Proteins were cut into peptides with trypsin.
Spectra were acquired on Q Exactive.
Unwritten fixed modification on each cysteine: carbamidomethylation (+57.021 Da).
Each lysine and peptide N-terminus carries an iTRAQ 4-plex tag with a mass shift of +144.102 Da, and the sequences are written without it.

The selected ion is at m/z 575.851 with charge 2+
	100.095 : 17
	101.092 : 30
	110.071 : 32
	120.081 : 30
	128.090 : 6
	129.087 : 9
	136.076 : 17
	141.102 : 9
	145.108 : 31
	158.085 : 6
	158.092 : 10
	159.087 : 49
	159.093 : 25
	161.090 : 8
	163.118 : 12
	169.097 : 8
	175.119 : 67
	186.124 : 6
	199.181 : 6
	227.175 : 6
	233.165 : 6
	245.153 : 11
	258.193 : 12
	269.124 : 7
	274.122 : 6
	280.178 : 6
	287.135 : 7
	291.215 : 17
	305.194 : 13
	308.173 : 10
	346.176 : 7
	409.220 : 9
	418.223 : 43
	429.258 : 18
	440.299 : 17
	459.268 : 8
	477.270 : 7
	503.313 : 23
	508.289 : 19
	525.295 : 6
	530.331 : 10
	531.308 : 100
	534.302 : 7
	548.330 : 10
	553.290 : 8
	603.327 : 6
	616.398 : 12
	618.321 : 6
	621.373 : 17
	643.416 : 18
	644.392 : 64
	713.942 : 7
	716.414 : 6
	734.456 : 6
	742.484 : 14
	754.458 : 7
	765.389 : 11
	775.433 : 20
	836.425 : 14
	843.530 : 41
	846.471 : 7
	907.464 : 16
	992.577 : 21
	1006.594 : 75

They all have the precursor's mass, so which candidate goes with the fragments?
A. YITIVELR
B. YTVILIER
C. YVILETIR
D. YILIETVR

Option B, YTVILIER.

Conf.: near certain
Fragment matches:
175.119 y1
530.331 y4
643.416 y5
742.484 y6
843.530 y7
308.173 b1
409.220 b2
508.289 b3
621.373 b4
734.456 b5
158.092 y1-NH3
287.135 y2-NH3
280.178 a1
136.076 Y immonium
145.108 tag ion